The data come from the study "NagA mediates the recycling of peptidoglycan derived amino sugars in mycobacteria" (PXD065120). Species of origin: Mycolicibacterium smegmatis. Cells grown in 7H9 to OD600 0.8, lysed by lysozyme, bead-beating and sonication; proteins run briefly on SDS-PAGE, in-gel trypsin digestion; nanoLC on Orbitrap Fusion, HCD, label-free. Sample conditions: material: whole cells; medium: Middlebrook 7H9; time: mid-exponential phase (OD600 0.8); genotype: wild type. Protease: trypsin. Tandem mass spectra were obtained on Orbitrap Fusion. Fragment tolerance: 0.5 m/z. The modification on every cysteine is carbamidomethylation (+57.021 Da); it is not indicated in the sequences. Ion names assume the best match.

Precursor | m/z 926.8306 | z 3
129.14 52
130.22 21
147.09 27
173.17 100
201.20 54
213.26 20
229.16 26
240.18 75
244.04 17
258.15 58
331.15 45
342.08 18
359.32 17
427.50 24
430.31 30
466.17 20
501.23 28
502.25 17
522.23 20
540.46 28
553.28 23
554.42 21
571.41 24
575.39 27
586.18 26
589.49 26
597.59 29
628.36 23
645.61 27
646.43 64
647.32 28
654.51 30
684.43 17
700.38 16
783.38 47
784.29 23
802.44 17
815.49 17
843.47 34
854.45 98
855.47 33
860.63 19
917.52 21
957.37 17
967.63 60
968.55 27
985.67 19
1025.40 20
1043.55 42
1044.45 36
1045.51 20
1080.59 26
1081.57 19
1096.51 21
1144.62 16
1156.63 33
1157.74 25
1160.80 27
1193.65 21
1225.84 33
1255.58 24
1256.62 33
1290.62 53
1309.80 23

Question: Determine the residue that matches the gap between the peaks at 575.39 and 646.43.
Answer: Measured gap 71.04 versus residue mass 71.04: a match to alanine (A).

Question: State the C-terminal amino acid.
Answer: That is lysine (K).

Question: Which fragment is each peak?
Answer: a2 = 173.17, y8 = 854.45, y6 = 646.43, y9 = 967.63, y2-H2O = 258.15, b2 = 201.20, y1-H2O = 129.14, y7 = 783.38, b9 = 1043.55, b10 = 1156.63, y8+i = 855.47, a4 = 430.31, y11^2 = 597.59, y4-NH3 = 501.23, y6+i = 647.32, y1 = 147.09, y5 = 575.39, y9+i = 968.55, y10 = 1080.59, b10+i = 1157.74, b5 = 571.41, b11 = 1255.58, y6-H2O or b11^2 = 628.36, y7+i = 784.29, b5-H2O = 553.28, y11 = 1193.65, b9^2 = 522.23, y10+i = 1081.57, b7 = 815.49, b6 = 700.38

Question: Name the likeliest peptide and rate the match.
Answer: SIEKLEDLDLVSQDLLIAHAGELEK [confident, 99%]

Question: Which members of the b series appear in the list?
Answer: b2, b5, b6, b7, b9, b10 and b11.

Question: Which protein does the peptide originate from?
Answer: DNA protection during starvation protein (dps, A0R692), residues 123 to 147.